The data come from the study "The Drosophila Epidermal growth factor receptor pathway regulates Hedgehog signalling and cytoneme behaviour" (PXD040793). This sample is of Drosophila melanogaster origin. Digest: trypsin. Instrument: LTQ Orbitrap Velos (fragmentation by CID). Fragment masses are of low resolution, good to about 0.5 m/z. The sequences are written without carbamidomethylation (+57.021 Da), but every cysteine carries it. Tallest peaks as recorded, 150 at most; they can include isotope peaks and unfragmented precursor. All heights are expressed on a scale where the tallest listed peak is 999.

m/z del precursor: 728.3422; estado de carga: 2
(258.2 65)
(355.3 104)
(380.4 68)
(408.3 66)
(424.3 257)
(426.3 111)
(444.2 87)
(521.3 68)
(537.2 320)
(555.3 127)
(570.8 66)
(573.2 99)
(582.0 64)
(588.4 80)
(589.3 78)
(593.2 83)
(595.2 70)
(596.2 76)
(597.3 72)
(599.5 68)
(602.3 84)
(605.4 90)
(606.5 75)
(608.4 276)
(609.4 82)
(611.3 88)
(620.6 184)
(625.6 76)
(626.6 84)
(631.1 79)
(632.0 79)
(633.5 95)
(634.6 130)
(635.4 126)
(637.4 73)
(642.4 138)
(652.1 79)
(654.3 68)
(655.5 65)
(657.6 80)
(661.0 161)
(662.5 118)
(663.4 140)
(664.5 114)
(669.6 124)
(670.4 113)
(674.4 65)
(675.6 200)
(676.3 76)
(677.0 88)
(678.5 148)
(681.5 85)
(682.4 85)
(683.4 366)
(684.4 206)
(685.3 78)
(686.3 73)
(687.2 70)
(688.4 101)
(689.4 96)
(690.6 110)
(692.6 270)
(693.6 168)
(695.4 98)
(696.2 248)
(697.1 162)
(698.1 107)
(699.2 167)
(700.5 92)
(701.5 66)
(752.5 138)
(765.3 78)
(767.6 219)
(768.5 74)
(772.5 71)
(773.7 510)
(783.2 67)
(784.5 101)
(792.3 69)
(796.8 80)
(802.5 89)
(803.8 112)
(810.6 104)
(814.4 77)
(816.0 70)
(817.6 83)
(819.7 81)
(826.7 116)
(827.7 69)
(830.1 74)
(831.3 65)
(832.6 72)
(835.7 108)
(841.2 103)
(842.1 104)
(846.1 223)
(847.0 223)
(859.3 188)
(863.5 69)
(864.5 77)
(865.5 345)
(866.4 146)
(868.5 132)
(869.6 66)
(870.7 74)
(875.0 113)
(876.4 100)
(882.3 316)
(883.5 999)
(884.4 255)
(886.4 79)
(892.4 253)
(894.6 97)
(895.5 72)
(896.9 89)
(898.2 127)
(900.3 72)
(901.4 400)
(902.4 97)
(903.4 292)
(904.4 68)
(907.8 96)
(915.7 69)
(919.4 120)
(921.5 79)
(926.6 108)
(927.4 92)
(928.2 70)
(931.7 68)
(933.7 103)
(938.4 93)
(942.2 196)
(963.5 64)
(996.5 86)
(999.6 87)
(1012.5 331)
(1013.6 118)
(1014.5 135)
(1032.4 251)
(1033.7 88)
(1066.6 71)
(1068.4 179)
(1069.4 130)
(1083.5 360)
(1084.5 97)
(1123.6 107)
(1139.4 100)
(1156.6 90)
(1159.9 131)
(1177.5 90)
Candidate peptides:
1. EGGEAEFQALYNK | very strong, 99%
PTMs: none
Elemental formula: C64H94N16O23
Theoretical neutral mass: 1454.6678 Da
Share of listed intensity explained: 22%
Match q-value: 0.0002
From protein: Aminopeptidase (Dmel\CG31198, Q8IN25)
Measured neutral mass: 1454.670 Da
Residues whose order the peaks leave open: E1-E4, F7-Q8, Y11-K13
Interpreted peaks: 883.5: y7, 901.4: b9-H2O, 1083.5: y9, 1012.5: y8, 537.2: y4, 608.4: y5, 424.3: y3, 884.4: y7 iso1, 1032.4: b10, 919.4: b9, 1013.6: y8 iso1, 573.2: b6, 1084.5: y9 iso1, 1177.5: b11-H2O, 444.2: b5, 609.4: y5 iso1, 1066.6: y9-NH3